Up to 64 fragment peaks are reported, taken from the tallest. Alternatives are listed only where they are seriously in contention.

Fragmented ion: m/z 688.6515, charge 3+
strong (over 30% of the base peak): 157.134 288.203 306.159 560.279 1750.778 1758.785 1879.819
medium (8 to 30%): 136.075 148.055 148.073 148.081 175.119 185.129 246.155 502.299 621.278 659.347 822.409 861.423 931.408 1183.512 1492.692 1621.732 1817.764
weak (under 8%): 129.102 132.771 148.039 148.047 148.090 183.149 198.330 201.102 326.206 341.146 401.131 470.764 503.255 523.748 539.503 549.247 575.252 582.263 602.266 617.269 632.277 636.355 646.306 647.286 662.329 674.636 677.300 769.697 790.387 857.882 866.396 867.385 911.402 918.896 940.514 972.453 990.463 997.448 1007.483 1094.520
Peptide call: ALEEETKNHEAQIQDMR with a sodium ion in place of a proton (+21.982 Da); the site is not settled
Conf.: high
Alternatives: nothing close
Source protein: Myosin-10 (MYH10, P35580)
Taxon: Homo sapiens
Observed mass: 2062.933 Da
Annotated peaks: a2 (157.134), y1 (175.119), b2 (185.129), y2 (306.159), y4 (549.247), y9^2 (575.252), b10^2 (602.266), y10^2 (632.277), y5 (662.329), y6 (790.387), y7 (861.423), y14-17^2 (867.385), y15-18^2 (931.408), y12 (1492.692), y13 (1621.732), y14 (1750.778), b15 (1758.785), y15 (1879.819)

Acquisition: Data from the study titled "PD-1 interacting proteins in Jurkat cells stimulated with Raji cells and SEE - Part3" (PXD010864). The biological source of the sample is Homo sapiens. Proteins were digested with trypsin. The instrument in this experiment was Orbitrap Fusion Lumos. Note that fragments of known charge are reported as if singly charged.